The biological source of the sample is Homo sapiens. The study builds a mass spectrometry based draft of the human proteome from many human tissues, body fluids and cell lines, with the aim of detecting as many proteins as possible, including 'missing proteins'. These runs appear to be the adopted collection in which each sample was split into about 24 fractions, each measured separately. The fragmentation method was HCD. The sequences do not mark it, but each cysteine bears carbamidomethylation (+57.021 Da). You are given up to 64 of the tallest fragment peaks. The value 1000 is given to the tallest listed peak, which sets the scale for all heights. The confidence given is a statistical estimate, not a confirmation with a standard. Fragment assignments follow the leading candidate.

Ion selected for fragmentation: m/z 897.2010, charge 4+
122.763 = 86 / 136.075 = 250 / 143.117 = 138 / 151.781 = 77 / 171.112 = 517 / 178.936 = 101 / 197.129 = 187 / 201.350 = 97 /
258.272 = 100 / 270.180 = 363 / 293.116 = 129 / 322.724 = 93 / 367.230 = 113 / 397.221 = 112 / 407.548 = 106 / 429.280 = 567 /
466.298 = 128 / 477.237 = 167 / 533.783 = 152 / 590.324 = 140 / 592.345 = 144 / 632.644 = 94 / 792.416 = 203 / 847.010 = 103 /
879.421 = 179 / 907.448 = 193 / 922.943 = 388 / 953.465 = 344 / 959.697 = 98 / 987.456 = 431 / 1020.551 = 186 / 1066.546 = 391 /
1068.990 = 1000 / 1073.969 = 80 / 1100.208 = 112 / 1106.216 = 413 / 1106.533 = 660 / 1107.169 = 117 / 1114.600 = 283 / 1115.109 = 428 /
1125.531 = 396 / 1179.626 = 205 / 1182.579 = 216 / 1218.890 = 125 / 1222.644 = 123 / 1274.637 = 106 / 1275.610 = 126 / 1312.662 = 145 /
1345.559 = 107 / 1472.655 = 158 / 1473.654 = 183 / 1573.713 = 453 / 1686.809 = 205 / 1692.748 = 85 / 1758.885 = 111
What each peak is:
y4	429.28
y5 +Y	592.35
y7 +EA	792.42
y8 +D	907.45
y9 +L	1020.55
y11 +EY	1312.66
y12 +C	1472.66
y13 +T	1573.71
y14 +I	1686.81
y15^2 +A	879.42
y16^2 +S	922.94
y17^2 +E	987.46
y18^2 +Y	1068.99
y19^2 +I	1125.53
y22^2 +GQL	1274.64
b2 +GL	171.11
b3 +V	270.18
b4 +P	367.23
b5 +V	466.30
b12	1222.64
a2	143.12
int(VP)	197.13
Y immonium	136.08
y12 isotope	1473.65
Putative peptide: GLVPVLENSQGQLIYESAITCEYLDEAYPGKK isolated at M+1 (85%)
Elemental formula: C160H250N38O53S
Theoretical neutral mass: 3583.7756 Da
Cleavages seen: 20 of 31
Organism: Homo sapiens
Order taken from the database: G1-L2, L6-Q10, G11-Q12, E22-Y23, E26-A27, P29-K32